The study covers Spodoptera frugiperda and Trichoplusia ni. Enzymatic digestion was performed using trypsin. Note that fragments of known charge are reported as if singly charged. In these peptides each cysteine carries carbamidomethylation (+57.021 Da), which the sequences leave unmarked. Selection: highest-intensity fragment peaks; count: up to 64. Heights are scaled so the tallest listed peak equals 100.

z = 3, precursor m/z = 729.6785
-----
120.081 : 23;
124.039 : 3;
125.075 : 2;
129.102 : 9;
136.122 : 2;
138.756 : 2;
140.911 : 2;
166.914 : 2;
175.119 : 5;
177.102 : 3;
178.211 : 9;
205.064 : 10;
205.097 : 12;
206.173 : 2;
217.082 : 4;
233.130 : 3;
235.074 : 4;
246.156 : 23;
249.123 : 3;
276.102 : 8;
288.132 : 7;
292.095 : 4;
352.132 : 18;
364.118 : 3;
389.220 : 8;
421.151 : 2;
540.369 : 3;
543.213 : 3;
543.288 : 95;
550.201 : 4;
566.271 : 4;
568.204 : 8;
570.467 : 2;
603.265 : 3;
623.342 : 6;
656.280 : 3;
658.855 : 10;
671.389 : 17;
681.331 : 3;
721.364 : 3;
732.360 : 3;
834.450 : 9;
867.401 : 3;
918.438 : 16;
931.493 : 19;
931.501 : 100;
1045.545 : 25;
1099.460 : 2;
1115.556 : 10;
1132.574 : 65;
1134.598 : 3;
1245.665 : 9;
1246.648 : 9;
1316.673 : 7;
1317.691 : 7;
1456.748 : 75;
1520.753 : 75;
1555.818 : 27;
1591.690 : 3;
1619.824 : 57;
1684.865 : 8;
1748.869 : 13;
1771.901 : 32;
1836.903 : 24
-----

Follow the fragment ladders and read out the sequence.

The precursor, m/z 729.6785 with charge state 3+, has neutral mass 2186.014 Da.

y series read C-terminus first; origin at water plus a proton (19.018):
y1 175.119: +156.101 = R
y2 246.156: +71.037 = A
y? 543.288: +297.132 = unidentified residues
y? 671.389: +128.101 = K
y? 834.450: +163.061 = Y
y? 931.501: +97.051 = P
y? 1045.545: +114.044 = N
y? 1132.574: +87.029 = S
y? 1245.665: +113.091 = L/I
y? 1520.753: +275.088 = a gap, perhaps M(+15.99) + Q
y? 1619.824: +99.071 = V
y? 1748.869: +129.045 = E
Remainder from the last y ion to MH+: 438.15 = unidentified residues

b series, read from the N-terminus, beginning at a proton (1.007):
b2 205.097: +204.090 = a gap, perhaps F + G
b3 352.132: +147.035 = M(+15.99)
b5 568.204: +216.072 = a gap, perhaps D + T, or E + S

Between the cleavages of b 352.132 and y 1748.869, by the precursor mass: 87.03 = S

Partial sequence: [204.090 Da]M[+15.9949]SEV[275.088 Da]LSNPYK[297.132 Da]AR. Read L as L or I.

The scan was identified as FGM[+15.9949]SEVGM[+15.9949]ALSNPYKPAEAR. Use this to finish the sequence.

The gap of 204.090 is FG, calculated 204.090.
The gap of 275.088 is GM[+15.9949]A, calculated 275.094.
The gap of 297.132 is PAE, calculated 297.132.
The peptide's calculated mass is 2186.014 Da.

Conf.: 99%
Peaks accounted for:
931.501	y8
543.288	y5
1456.748	y14-CH4SO
1520.753	y14
1132.574	y10
1619.824	y15
1771.901	y17-CH4SO
1555.818	y15-CH4SO
1045.545	y9
246.156	y2
120.081	immonium F
352.132	b3
671.389	y6
918.438	y17++
1748.869	y16
205.097	b2
205.064	int(GM[+15.9949])
658.855	y12++
1115.556	y10-NH3
1245.665	y11
834.450	y7
389.220	int(PYK)
276.102	int(GM[+15.9949]A)
1684.865	y16-CH4SO
568.204	b5
288.132	b3-CH4SO
623.342	y11++
175.119	y1
292.095	int(GM[+15.9949]S)
550.201	b5-H2O
235.074	int(M[+15.9949]S)
217.082	int(SE)
364.118	int(M[+15.9949]SE)
732.360	y13++
177.102	a2
421.151	b4-H2O